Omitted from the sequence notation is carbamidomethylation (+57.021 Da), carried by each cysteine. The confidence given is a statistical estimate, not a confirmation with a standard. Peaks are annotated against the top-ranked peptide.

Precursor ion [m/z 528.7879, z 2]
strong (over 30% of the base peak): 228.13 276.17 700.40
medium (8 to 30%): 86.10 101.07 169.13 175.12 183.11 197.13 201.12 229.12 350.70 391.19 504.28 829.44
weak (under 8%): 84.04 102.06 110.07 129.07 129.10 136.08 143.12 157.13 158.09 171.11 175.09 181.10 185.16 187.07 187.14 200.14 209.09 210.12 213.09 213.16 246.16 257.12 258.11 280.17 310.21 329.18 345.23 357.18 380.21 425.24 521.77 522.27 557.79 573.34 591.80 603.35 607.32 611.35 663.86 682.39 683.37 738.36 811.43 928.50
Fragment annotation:
- 175.12: y1 +R
- 276.17: y2 +T
- 391.19: y3 +D
- 504.28: y4 +L
- 603.35: y5 +V
- 700.40: y6 +P
- 350.70: y6^2
- 829.44: y7 +E
- 129.07: b2 +GA
- 228.13: b3 +V
- 357.18: b4 +E
- 158.09: y1-17
- 682.39: y6-18
- 683.37: y6-17
- 811.43: y7-18
- 210.12: b3-18
- 101.07: a2
- 200.14: a3
- 329.18: a4
- 143.12: internal AV-28
- 169.13: internal PV-28
- 171.11: internal AV
- 185.16: internal VL-28
- 197.13: internal PV
- 201.12: internal VE-28
- 213.16: internal VL
- 229.12: internal VE
- 310.21: internal PVL
- 425.24: internal VEPV
- 84.04: imm E-18
- 86.10: imm L/I
- 102.06: imm E
Peptide: GAVEPVLDTR (confident)
Modified residues: none; Calculated mass: 1055.5611 Da; Bonds covered: 8 of 9; Protein's organism: Frankia alni

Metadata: Organism: Frankia alni ACN14a. Sample details: strain: ACN14a. Digestion of the proteins employed trypsin. Note that the instrument was Q Exactive.